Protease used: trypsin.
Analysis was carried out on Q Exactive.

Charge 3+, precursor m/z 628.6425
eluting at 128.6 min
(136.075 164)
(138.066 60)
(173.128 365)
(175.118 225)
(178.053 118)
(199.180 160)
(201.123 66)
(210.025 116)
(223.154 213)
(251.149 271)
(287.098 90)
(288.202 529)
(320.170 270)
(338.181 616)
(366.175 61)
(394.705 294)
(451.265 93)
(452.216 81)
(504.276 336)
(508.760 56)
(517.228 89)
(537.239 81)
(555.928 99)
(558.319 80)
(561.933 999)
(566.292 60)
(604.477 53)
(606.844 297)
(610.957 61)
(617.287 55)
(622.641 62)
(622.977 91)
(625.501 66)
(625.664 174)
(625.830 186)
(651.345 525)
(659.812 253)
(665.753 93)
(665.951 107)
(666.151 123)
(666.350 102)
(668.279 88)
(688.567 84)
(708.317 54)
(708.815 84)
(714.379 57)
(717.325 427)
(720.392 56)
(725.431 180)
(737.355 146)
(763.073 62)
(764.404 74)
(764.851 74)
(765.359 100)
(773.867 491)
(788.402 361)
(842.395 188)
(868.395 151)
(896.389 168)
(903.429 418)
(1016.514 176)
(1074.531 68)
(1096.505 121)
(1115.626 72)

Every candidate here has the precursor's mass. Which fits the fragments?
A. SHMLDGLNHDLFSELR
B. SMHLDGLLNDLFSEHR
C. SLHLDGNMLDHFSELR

Answer: C

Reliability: 99%
Ions assigned:
175.12 y1
288.20 y2
504.28 y4
651.35 y5
788.40 y6
394.71 y6 2+
903.43 y7
452.22 y7 2+
1016.51 y8
508.76 y8 2+
659.81 y11 2+
717.33 y12 2+
773.87 y13 2+
842.40 y14 2+
561.93 y14 3+
201.12 b2
338.18 b3
451.27 b4
566.29 b5
737.36 b7
868.40 b8
1096.51 b10
617.29 b11 2+
708.32 y12-H2O 2+
708.82 y12-NH3 2+
765.36 y13-NH3 2+
320.17 b3-H2O
173.13 a2
622.64 p-H2O 3+
223.15 internal LH-CO
251.15 internal LH
287.10 internal DGN
366.18 internal HLD
622.98 p-H2O 3+ M+1